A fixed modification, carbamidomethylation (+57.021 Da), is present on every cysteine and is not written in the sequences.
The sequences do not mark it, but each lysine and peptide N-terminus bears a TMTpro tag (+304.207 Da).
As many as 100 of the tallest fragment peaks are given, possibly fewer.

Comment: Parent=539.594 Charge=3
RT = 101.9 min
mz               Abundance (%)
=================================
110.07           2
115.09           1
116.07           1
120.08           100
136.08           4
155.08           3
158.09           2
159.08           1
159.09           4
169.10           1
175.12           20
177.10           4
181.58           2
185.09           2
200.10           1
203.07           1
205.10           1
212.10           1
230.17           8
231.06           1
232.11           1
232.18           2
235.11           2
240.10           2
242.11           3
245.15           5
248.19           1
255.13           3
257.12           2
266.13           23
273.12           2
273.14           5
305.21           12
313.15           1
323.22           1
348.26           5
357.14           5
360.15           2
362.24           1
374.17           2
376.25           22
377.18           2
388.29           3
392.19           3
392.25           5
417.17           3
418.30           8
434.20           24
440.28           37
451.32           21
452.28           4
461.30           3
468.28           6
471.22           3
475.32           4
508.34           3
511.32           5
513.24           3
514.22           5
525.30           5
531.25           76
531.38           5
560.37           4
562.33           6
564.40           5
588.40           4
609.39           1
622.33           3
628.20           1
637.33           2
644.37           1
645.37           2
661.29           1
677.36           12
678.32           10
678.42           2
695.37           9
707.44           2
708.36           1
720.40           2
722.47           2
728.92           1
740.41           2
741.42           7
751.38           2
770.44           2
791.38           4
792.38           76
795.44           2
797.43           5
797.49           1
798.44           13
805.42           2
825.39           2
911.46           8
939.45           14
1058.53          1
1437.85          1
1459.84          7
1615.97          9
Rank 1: AWDDFFPGSDR
Certainty: almost certain
Modifications: only the fixed ones
Formula: C68[13C]7H102N16[15N]2O22
Calculated mass: 1615.7592 Da
Explained intensity: 62%
Bond coverage: 9 of 10
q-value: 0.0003
Measured neutral mass: 1615.760 Da
Order not shown by the fragments: S9-D10
Fragment ions:
  120.08 immonium F
  792.38 b4
  531.25 y5
  434.20 y4
  266.13 y5²⁺
  376.25 b1
  175.12 y1
  939.45 b5
  677.36 b3
  305.21 cleaved tag
  678.32 y6
  911.46 a5
  562.33 b2
  514.22 y5-NH3
  348.26 a1
  357.14 internal PGSD
  159.09 immonium W
  155.08 internal PG
  513.24 y5-H2O
  242.11 internal PGS
  417.17 y4-NH3
  158.09 y1-NH3
  377.18 y3
  257.12 y5-H2O²⁺
  273.12 y2-NH3
  360.15 y3-NH3
  825.39 y7
  661.29 y6-NH3
  231.06 internal DD
  203.07 internal SD

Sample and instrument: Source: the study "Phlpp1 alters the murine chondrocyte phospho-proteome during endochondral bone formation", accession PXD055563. The sample was taken from Mus musculus. Sample conditions: material: chondrocytes; extract: total protein (unenriched); fraction: 04. Peptides were produced with trypsin as the protease. Mass spectrometer used: Orbitrap Fusion Lumos.